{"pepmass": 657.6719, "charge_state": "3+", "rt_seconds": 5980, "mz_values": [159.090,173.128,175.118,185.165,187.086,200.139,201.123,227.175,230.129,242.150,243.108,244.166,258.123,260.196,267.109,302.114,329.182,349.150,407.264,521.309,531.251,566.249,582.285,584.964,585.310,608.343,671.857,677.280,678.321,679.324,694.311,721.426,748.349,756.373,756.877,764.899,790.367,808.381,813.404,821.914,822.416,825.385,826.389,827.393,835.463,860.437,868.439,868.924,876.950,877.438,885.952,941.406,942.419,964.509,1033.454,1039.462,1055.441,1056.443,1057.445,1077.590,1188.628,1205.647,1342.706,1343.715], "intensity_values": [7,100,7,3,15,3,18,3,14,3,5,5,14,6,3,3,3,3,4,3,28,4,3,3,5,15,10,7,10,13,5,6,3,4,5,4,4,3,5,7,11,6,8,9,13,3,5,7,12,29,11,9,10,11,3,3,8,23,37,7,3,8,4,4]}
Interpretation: SLQNWHQLENLSNFIK
Reliability: 0.99
PTMs: none
Calculated mass: 1970.0010 Da
Error: -3.6 ppm
Matched intensity: 52%
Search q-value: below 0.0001
Precursor neutral mass: 1969.994 Da
Order not shown by the fragments: S1-L2, I15-K16
Peak assignments: 159.090 Imm-W, 173.128 a2, 201.123 b2, 242.150 internal-LQ, 243.108 internal-QN, 260.196 y2, 329.182 b3, 349.150 internal-SNF, 407.264 y3, 521.309 y4, 566.249 internal-QNWH, 608.343 y5, 671.857 y11^2, 721.426 y6, 748.349 b6-H2O, 764.899 y12^2, 813.404 y13-NH3^2, 821.914 y13^2, 822.416 y13^2 M+1, 835.463 y7, 876.950 y14-H2O^2, 877.438 y14-NH3^2, 885.952 y14^2, 964.509 y8, 1077.590 y9, 1188.628 y10-NH3, 1205.647 y10, 1342.706 y11, 1343.715 y11 M+1
Probable co-eluting peptide: AWDDFFPGSDR/2 at m/z 656.78, with 175.118 y1, 258.123 b2, 531.251 y5, 678.321 y6, 825.385 y7, 1055.441 y9

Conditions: The sample was prepared from Cricetulus griseus. Experimental condition: strain: CHO-K1 (monoclonal antibody producing); material: cells; medium: SFM-II; treatment: 37 °C (no shift). Peptides were produced with trypsin as the protease. For these measurements the instrument was Orbitrap Eclipse and fragmentation was done by HCD.